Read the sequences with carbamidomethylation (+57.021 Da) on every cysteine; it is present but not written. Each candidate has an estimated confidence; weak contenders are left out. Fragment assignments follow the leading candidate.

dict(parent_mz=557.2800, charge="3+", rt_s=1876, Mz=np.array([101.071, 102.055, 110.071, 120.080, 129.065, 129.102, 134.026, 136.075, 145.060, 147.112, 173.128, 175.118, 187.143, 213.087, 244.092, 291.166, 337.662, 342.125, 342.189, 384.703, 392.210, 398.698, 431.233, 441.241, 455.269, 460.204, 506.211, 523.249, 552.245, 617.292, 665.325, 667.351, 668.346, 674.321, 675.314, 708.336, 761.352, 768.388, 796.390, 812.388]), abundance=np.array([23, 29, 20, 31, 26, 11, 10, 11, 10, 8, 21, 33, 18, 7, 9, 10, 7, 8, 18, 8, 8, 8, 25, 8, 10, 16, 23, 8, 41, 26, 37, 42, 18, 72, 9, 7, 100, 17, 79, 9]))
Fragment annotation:
- 101.071: imm Q
- 102.055: imm E
- 145.060: internal SG
- 175.118: y1
- 213.087: internal PD
- 337.662: y6^2+
- 342.125: internal PDE
- 342.189: b3
- 398.698: b7^2+
- 431.233: y3
- 455.269: b4
- 617.292: y5
- 667.351: b6
- 674.321: y6
- 675.314: b13-18^2+
- 761.352: y7
- 796.390: b7
Proposed sequence: ANRLPDELSGGEQQR, probability 99%
Elemental formula: C67H112N24O26; Calculated monoisotopic mass: 1668.8180 Da; Precursor error: +0.1 ppm; Intensity explained: 57%; Backbone bonds with an ion: 9 of 14; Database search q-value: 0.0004; Measured neutral mass: 1668.818 Da
Probable second peptide in the scan: AGDGFICTSGK (2+), giving b2 129.065, y1 147.112, b3 244.092, y3 291.166, y4 392.210, y5 552.245, y6 665.325, y7 812.388

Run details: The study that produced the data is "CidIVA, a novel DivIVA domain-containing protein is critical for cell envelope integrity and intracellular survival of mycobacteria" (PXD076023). Experimental condition: organism: Mycobacterium smegmatis; material: cell lysate immunoprecipitate; treatment: anti-FLAG pull-down; time: 12 h growth. Digestion: trypsin. Note that the data were acquired on orbitrap with HCD fragmentation.